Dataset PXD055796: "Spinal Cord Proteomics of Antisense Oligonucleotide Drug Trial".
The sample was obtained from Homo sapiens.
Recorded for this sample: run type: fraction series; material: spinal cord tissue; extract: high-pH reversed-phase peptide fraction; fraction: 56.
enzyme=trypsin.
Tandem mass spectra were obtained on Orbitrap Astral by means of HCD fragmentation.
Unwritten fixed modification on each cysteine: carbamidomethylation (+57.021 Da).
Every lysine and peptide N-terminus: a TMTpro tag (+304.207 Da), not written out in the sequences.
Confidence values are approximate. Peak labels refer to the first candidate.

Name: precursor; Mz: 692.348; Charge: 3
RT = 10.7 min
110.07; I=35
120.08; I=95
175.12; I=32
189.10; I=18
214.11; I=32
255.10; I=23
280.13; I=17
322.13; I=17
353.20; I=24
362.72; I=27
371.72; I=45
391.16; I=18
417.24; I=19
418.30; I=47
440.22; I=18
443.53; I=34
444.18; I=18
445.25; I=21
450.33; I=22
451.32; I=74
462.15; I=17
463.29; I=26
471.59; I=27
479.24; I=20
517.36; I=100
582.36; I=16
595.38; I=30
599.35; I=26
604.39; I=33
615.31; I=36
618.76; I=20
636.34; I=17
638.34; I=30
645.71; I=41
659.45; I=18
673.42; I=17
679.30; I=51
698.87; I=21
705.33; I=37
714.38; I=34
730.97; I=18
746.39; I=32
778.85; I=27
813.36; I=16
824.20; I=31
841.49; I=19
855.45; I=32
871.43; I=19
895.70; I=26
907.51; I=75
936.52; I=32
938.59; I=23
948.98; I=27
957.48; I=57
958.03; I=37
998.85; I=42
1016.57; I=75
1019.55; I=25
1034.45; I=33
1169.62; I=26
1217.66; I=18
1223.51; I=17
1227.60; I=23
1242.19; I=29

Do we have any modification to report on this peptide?
Yes, specifically oxidation on M12.

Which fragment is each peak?
y1 +R	175.12
y5	679.30
b1 +L	418.30
b2 +V	517.36
b3 +S	604.39
b6 +SSE	907.51
b8 +FD	1169.62
y5-CH4SO	615.31
b4-H2O	673.42
int FDQ	391.16
imm F	120.08

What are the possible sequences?
LVSSSEFDQVLM[Oxidation]EDR (prob. 99%)

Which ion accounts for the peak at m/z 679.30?
What appears at m/z 679.30 is y5, namely the last 5 residues (LMEDR), charge 1+.

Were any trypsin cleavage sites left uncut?
None present.

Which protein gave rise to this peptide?
Guanine nucleotide-binding protein subunit alpha-13 (GNA13, Q14344), residues 246 to 260.

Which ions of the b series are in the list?
b1, b2, b3, b6 and b8.